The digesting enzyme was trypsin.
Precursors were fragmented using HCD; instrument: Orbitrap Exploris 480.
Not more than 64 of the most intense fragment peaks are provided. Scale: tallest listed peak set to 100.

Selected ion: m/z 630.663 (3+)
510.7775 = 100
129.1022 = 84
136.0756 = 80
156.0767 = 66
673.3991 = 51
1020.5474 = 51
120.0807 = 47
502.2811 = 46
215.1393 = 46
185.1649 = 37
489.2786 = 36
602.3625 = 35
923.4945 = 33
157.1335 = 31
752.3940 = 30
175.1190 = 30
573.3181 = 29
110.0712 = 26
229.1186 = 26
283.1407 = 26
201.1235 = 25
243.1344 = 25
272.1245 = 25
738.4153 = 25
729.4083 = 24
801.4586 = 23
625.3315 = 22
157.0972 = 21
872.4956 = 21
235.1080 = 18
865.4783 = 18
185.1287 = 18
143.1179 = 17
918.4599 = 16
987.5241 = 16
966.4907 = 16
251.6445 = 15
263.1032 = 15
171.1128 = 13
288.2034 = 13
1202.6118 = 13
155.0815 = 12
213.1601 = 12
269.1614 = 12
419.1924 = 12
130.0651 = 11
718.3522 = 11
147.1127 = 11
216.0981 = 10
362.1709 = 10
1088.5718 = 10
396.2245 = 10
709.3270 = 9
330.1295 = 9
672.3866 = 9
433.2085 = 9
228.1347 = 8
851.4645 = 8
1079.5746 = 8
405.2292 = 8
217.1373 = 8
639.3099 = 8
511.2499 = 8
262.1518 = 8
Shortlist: {"GVDFVAVNTDAQAINLSR": "near certain"}
Modified residues: none | Calculated monoisotopic mass: 1888.9643 Da | Intensity explained: 29% | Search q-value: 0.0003 | Observed mass: 1888.967 Da | Order not shown by the fragments: G1-V2, V5-V7, N15-L16
Matched peaks: 120.0807 -> immonium F, 129.1022 -> a2, 157.0972 -> b2, 175.1190 -> y1, 262.1518 -> y2, 272.1245 -> b3, 362.1709 -> int. VDF, 419.1924 -> b4, 433.2085 -> int. DFVA, 489.2786 -> y4, 602.3625 -> y5, 673.3991 -> y6, 801.4586 -> y7, 872.4956 -> y8, 987.5241 -> y9, 1088.5718 -> y10, 1202.6118 -> y11